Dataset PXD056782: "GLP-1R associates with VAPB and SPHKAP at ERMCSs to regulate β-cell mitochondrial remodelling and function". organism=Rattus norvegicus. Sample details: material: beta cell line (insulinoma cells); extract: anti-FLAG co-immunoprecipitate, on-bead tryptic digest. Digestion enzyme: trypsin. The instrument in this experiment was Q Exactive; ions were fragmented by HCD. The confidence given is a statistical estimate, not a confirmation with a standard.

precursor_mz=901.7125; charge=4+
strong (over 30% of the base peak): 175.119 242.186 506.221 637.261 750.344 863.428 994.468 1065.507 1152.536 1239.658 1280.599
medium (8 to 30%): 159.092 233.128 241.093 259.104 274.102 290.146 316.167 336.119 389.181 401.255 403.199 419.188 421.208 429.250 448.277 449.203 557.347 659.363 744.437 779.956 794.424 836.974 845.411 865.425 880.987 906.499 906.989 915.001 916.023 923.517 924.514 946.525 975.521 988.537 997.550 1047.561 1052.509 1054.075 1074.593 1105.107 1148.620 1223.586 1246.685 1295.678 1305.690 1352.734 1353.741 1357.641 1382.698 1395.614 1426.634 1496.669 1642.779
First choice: LKPAFIKPYGTVTAANSSFLTDGASAMLIMSEDR via the M+1 peak
P(correct): 90%
Alternative assignments: none
Formula: C160H256N40O50S2
Cleavages seen: 19 of 33
Protein's organism: Rattus norvegicus
Assignments:
175.119,y1
242.186,b2
274.102,internal TDG
290.146,y2
316.167,internal PAF
403.199,internal SAML
419.188,y3
421.208,internal YGTV
429.250,internal PAFI
506.221,y4
557.347,b5
637.261,y5
744.437,b14++
750.344,y6
779.956,b15++
836.974,b16++
845.411,y7-H2O
863.428,y7
915.001,b18-H2O++
988.537,b19-H2O++
994.468,y8
1054.075,b20++
1065.507,y9
1152.536,y10
1223.586,y11
1280.599,y12
1395.614,y13
1496.669,y14